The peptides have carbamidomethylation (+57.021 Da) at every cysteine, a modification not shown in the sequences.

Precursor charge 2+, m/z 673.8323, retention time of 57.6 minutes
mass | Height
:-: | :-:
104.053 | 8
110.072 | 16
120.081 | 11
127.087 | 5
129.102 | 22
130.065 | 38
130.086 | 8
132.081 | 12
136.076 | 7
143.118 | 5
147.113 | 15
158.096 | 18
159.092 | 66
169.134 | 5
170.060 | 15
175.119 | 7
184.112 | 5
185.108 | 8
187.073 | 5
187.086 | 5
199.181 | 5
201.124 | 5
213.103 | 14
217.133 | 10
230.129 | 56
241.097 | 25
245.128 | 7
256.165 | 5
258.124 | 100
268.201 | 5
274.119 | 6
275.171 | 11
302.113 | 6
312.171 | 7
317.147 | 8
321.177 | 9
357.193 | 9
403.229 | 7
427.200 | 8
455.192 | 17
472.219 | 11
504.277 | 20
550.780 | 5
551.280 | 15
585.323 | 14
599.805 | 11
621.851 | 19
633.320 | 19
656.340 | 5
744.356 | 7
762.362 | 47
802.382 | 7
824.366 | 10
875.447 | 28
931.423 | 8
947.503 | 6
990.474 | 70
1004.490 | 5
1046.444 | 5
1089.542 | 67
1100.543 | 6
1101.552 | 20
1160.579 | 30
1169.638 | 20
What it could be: {"WAVDIEETQGAK": "very high, 99%"}
PTMs: none
Formula: C59H91N15O21
Mass error: -1.0 ppm
Intensity explained: 56%
Bonds covered: 10 of 11
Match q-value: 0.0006
Precursor neutral mass: 1345.650 Da
Matched peaks:
* 129.102 = y1-H2O+
* 130.086 = y1-NH3+
* 147.113 = y1+
* 159.092 = immonium W
* 201.124 = y2-NH3+
* 230.129 = a2+
* 258.124 = b2+
* 275.171 = y3+
* 357.193 = b3+
* 403.229 = y4+
* 472.219 = b4+
* 504.277 = y5+
* 633.320 = y6+
* 744.356 = y7-H2O+
* 762.362 = y7+
* 875.447 = y8+
* 990.474 = y9+
* 1089.542 = y10+
* 1160.579 = y11+

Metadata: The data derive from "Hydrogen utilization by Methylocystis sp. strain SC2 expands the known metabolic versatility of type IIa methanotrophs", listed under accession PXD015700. organism=Methylocystis hydrogenophila. The sample: strain: SC2; material: cells. The proteins underwent trypsin digestion. The spectra were recorded on Q Exactive.